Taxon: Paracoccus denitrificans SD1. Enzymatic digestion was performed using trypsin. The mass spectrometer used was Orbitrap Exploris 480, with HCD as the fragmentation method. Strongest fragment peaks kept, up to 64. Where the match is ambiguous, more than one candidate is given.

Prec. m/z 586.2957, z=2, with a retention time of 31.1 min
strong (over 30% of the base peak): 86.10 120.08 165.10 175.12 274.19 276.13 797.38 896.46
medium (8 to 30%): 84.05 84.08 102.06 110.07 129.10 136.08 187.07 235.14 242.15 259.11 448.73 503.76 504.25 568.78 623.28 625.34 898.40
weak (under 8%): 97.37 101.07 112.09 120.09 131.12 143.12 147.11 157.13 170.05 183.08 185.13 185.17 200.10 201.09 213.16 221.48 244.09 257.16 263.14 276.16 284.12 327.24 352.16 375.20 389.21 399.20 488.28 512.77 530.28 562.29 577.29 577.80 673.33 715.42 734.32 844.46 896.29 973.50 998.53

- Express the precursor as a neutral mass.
  1170.577 Da, calculated as (m/z − 1.00728) × 2.

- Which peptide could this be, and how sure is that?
  FQVGDHVDVR
P(correct): 99%
Could also be: none

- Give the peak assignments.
  immonium Q-NH3 at 84.05, immonium Q at 101.07, immonium H at 110.07, immonium R-NH3 at 112.09, immonium F at 120.08, y(1) at 175.12, y(2)-NH3 at 257.16, b(2)-NH3 at 259.11, y(2) at 274.19, b(2) at 276.13, DHV internal at 352.16, b(3) at 375.20, y(3) at 389.21, y(7)(2+) at 399.20, y(8)(2+) at 448.73, y(4) at 488.28, y(9)-H2O(2+) at 503.76, y(9)-NH3(2+) at 504.25, y(9)(2+) at 512.77, precursor-H2O(2+) at 577.29, precursor-H2O(2+) iso1 at 577.80, y(5) at 625.34, y(7) at 797.38, y(8) at 896.46, b(8) at 898.40

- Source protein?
  30S ribosomal protein S1 (Pden_3786, A1B8K8), residues 511 to 520.

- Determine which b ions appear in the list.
  b2, b3 and b8.